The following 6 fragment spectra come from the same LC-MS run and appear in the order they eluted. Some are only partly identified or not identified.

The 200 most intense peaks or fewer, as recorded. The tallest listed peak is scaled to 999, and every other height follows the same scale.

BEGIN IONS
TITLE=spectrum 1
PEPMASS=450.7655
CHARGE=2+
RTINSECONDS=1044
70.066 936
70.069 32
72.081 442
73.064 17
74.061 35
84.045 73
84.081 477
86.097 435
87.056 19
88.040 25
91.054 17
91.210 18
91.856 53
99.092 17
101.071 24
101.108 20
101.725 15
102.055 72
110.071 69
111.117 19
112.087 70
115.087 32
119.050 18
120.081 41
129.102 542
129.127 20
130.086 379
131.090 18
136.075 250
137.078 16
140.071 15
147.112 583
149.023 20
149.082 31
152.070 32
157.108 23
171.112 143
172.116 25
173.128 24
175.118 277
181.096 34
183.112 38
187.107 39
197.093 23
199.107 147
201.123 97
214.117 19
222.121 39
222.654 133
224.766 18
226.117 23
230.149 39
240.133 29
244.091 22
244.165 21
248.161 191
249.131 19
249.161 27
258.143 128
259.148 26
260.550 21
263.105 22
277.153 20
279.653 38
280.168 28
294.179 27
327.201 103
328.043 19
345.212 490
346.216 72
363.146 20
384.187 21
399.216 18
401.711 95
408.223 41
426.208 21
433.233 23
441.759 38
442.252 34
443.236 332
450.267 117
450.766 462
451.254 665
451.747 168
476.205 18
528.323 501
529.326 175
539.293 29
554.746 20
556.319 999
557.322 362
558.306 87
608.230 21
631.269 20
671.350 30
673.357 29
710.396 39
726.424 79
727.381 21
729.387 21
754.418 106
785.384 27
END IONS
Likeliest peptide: RNTAIPTK [possible, 45%]; or something unlisted [possible, 55%]
Measured neutral mass: 899.516 Da
Ions assigned: 147.112 is y1 | 248.161 is y2 | 345.212 is y3 | 443.236 is b4 | 222.121 is b4 2+ | 556.319 is b5 | 754.418 is b7 | 129.102 is y1-H2O | 130.086 is y1-NH3 | 230.149 is y2-H2O | 327.201 is y3-H2O | 426.208 is b4-NH3 | 539.293 is b5-NH3 | 528.323 is a5 | 726.424 is a7 | 441.759 is precursor-H2O 2+ | 442.252 is precursor-NH3 2+ | 450.766 is precursor 2+ | 171.112 is int. PT-CO | 181.096 is int. PT-H2O | 199.107 is int. PT | 70.066 is P immonium | 74.061 is T immonium | 84.081 is K-NH3 immonium | 86.097 is L/I immonium | 87.056 is N immonium | 101.108 is K immonium | 112.087 is R-NH3 immonium | 131.090 is y1-NH3 iso1 | 172.116 is int. PT-CO iso1 | 249.161 is y2 iso1 | 346.216 is y3 iso1 | 529.326 is a5 iso1 | 557.322 is b5 iso1

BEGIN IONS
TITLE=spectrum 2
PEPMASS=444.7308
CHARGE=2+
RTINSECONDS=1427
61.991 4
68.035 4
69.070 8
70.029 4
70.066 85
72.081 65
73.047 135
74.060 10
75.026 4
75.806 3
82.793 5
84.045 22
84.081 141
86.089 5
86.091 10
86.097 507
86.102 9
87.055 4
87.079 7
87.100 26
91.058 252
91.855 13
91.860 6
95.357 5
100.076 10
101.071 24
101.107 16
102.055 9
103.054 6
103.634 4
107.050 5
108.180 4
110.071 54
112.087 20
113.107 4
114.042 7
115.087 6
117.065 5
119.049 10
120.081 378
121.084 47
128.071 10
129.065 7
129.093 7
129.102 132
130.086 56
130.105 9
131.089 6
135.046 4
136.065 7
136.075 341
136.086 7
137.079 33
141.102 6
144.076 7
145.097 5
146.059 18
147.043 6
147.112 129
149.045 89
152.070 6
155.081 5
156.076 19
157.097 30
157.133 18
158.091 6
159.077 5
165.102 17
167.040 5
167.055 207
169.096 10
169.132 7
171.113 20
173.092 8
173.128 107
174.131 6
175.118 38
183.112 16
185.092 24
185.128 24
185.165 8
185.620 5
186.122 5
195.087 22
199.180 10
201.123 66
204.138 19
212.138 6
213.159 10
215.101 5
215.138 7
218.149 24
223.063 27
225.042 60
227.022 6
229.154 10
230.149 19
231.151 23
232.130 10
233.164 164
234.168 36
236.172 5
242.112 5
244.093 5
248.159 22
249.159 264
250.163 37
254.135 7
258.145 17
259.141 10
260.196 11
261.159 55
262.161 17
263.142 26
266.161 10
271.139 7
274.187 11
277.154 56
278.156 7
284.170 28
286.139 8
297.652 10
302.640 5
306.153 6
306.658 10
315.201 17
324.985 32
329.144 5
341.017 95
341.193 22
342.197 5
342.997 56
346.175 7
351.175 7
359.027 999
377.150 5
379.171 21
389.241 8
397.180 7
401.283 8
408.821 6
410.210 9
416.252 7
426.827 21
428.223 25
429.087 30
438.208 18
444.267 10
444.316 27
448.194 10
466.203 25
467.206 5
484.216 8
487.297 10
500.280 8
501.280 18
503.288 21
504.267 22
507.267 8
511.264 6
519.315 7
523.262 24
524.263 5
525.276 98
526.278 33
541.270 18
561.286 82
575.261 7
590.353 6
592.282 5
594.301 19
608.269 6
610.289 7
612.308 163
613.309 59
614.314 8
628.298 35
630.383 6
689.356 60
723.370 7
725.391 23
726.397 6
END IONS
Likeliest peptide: unidentified
Measured neutral mass: 887.447 Da

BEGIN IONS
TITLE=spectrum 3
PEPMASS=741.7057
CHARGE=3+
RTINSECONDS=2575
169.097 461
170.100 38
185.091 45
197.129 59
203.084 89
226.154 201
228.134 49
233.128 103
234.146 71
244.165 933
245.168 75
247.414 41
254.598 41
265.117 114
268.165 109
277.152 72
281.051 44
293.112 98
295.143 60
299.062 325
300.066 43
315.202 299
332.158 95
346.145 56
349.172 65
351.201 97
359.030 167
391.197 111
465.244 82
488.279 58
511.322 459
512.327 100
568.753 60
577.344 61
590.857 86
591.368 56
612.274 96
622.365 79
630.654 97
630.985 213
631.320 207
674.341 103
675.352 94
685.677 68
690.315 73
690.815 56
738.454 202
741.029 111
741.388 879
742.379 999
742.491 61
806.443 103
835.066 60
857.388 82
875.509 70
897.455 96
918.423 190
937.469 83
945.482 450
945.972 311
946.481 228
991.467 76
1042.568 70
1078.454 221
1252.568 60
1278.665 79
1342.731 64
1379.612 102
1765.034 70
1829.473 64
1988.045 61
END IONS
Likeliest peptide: no reliable match
Measured neutral mass: 2222.095 Da

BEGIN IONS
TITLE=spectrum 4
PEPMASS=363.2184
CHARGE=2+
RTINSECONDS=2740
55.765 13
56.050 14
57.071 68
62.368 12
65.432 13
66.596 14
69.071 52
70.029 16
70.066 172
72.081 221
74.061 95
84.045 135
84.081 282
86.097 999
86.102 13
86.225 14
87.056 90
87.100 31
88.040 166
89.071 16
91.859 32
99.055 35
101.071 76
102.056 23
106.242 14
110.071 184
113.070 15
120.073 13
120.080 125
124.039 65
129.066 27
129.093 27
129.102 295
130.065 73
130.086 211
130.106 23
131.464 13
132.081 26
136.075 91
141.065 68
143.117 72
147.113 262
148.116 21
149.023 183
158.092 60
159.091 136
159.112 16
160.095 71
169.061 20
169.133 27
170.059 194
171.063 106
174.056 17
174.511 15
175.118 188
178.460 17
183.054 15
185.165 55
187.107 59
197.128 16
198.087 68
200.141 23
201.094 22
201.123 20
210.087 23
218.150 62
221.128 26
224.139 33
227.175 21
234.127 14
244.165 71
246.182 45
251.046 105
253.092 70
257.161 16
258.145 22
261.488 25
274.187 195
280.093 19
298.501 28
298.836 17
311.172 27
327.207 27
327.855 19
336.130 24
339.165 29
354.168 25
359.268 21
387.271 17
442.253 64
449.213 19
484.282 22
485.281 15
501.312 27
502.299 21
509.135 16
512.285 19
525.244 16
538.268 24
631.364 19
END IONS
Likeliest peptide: unidentified
Measured neutral mass: 724.422 Da

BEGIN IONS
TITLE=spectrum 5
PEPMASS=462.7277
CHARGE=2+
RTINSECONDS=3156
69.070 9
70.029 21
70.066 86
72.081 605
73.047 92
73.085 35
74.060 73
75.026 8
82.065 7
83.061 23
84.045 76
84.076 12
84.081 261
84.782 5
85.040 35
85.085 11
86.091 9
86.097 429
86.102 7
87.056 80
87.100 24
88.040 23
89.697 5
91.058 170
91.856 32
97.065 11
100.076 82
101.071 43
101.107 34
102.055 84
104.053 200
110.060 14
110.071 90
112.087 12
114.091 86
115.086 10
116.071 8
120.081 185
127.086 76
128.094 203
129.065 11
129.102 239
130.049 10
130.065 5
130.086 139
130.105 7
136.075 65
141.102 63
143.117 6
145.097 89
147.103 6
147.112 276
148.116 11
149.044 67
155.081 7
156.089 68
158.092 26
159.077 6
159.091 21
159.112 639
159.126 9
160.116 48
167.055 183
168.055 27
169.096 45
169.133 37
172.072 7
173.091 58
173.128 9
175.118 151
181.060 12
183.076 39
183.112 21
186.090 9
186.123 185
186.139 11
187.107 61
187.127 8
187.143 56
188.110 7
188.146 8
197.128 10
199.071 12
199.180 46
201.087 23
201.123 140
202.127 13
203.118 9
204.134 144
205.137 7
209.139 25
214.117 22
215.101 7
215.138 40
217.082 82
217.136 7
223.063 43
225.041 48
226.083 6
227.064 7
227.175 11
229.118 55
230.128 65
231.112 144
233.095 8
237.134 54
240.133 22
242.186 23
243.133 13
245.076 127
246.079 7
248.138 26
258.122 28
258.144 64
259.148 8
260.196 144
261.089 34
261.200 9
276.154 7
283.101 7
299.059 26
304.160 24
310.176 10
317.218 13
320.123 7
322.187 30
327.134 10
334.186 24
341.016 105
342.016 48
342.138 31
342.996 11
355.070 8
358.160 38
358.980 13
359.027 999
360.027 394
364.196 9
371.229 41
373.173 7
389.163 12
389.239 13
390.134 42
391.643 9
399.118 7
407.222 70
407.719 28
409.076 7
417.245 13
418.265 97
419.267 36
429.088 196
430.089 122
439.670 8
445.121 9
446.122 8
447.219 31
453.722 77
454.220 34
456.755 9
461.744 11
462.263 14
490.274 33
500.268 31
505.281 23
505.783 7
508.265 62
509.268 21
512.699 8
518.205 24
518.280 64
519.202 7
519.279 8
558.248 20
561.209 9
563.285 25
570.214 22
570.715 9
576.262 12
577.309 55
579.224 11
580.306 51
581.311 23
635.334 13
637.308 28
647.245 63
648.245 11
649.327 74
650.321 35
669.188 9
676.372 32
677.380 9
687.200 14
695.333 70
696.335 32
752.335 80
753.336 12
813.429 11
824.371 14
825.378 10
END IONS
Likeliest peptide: QFMEELK [likely, 65%]; or something unlisted [unlikely, 35%]
Measured neutral mass: 923.441 Da
Ions assigned: 147.112 is y1 | 260.196 is y2 | 389.239 is y3 | 518.280 is y4 | 649.327 is y5 | 129.102 is y1-H2O | 130.086 is y1-NH3 | 242.186 is y2-H2O | 371.229 is y3-H2O | 500.268 is y4-H2O | 258.122 is b2-H2O | 389.163 is b3-H2O | 518.205 is b4-H2O | 647.245 is b5-H2O | 101.071 is a1 | 248.138 is a2 | 453.722 is precursor-H2O 2+ | 84.045 is E-H2O immonium | 84.081 is K-NH3 immonium | 86.097 is L/I immonium | 101.107 is K immonium | 102.055 is E immonium | 104.053 is M immonium | 120.081 is F immonium | 85.085 is K-NH3 immonium iso1 | 87.100 is L/I immonium iso1 | 148.116 is y1 iso1 | 261.200 is y2 iso1 | 454.220 is precursor-H2O 2+ iso1 | 519.279 is y4 iso1 | 648.245 is b5-H2O iso1

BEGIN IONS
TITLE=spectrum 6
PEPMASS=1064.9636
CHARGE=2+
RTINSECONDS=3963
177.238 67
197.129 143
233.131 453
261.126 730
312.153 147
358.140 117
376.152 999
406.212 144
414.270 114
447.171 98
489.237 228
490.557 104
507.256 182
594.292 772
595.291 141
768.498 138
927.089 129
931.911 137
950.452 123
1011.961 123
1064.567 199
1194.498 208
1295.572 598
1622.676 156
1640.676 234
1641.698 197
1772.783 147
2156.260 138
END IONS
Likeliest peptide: none found
Measured neutral mass: 2127.913 Da

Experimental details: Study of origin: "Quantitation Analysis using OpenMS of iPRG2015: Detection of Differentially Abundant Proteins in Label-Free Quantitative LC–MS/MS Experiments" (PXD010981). Taxon: Saccharomyces cerevisiae. Yeast tryptic digest (200 ng) spiked with six protein digests; reduced, iodoacetamide-alkylated, trypsin digested; 110 min C18 nanoLC gradient on Easy-nLC 1000; Q Exactive DDA top-10 HCD, profile mode. The sample: strain: S288c (ATCC 204508); material: tryptic digest of whole cells with spiked-in protein digests; spike-in mixture: sample 1. Peptides were produced with trypsin as the protease. Acquired on Q Exactive with HCD.